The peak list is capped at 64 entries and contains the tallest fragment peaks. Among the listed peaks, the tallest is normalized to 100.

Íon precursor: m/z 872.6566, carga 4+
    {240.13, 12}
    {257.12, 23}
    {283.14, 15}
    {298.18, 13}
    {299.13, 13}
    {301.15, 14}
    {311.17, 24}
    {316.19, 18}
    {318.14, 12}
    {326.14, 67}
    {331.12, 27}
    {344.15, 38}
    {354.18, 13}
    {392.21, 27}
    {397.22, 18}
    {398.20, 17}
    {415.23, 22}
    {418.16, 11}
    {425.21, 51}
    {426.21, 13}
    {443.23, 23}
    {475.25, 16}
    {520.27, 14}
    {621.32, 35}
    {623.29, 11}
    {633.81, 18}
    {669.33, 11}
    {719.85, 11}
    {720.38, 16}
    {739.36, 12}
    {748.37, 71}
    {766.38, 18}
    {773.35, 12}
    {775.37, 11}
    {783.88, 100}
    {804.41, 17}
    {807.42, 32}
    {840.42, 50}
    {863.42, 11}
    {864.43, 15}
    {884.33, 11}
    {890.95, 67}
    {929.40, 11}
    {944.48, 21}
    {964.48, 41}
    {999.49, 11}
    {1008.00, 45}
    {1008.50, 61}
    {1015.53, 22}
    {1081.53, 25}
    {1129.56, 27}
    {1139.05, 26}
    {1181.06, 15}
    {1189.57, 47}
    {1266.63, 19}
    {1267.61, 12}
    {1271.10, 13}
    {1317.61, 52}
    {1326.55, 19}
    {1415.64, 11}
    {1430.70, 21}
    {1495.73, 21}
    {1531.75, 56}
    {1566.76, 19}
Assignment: AANSVSQDSSYTDFSFTIAGTAHNAHSVTQSASK
P(correct): 0.99
Formula: C147H223N43O56 | Theoretical neutral mass: 3486.5924 Da | Matched intensity: 75% | Cleavages seen: 25 of 33 | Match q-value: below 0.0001 | Taxon: Saccharomyces cerevisiae | Order not shown by the fragments: A1-N3, S6-Q7, S27-V28, S31-K34
Fragment assignments: y4 = 392.21, y5 = 520.27, y6 = 621.32, y8 = 807.42, y9 = 944.48, y10 = 1015.53, y11 = 1129.56, y12 = 1266.63, y12²⁺ = 633.81, y13²⁺ = 669.33, y14²⁺ = 719.85, y15 = 1495.73, y15²⁺ = 748.37, y16 = 1566.76, y16²⁺ = 783.88, y17²⁺ = 840.42, y18²⁺ = 890.95, y19²⁺ = 964.48, y20²⁺ = 1008.00, y21²⁺ = 1081.53, y22²⁺ = 1139.05, y23²⁺ = 1189.57, y24²⁺ = 1271.10, y27²⁺ = 1415.64, b3 = 257.12, b4 = 344.15, b5 = 443.23, b8 = 773.35, b13 = 1326.55, y15-H2O²⁺ = 739.36, y16-NH3²⁺ = 775.37, y20-NH3²⁺ = 999.49, y23-NH3²⁺ = 1181.06, b4-H2O = 326.14, b5-H2O = 425.21, b10-H2O = 929.40, a5 = 415.23, int NSV-H2O = 283.14, int NSV = 301.15, int SQD = 331.12, int SQDS = 418.16, y20²⁺ 13C = 1008.50

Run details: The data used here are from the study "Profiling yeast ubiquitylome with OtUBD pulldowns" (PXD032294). Sample from Saccharomyces cerevisiae. Recorded for this sample: material: whole cell lysate, affinity pulldown eluate; medium: YPD; time: mid-exponential phase. The protein sample was treated with trypsin for digestion. Instrument of acquisition: Q Exactive.